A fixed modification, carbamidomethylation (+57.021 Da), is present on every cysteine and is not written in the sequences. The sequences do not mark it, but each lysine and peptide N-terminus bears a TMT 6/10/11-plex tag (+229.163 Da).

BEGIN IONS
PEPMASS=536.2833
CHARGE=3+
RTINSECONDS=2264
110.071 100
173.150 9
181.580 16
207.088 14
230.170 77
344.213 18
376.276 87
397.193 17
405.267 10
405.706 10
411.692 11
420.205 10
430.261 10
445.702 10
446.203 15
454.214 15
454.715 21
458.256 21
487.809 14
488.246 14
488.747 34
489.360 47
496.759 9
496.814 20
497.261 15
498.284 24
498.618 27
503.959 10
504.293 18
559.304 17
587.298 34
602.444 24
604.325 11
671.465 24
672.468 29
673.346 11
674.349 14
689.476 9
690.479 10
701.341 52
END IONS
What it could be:
1. NNENHS[Phospho]LIK (secure)
Precursor mass error: -0.1 ppm
Share of listed intensity explained: 57%
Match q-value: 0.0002
Protein's organism: Plasmodium falciparum
Order taken from the database: H5-S6
Peak assignments: 376.276 = y1, 489.360 = y2, 602.444 = y3, 344.213 = b1, 458.256 = b2, 587.298 = b3, 701.341 = b4, 671.465 = y4-H3PO4, 454.214 = b6-H3PO4 2+, 430.261 = a2, 559.304 = a3, 673.346 = a4, 110.071 = imm H, 230.170 = tag ion

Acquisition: Source species: Plasmodium falciparum 3D7. Recorded for this sample: strain: 3D7 DiCre PP7-HA:loxP; material: schizonts (saponin-lysed parasite pellet); medium: RPMI 1640 with Albumax II in human erythrocytes; extract: SMOAC phosphopeptide enrichment, basic reversed-phase fractionation; tmt channels: vehicle (DMSO) vs rapamycin-induced PP7 disruption, 5 each; fraction: fraction 4. Enzymatic digestion was performed using trypsin. Note that the data were acquired on Orbitrap Eclipse with HCD fragmentation.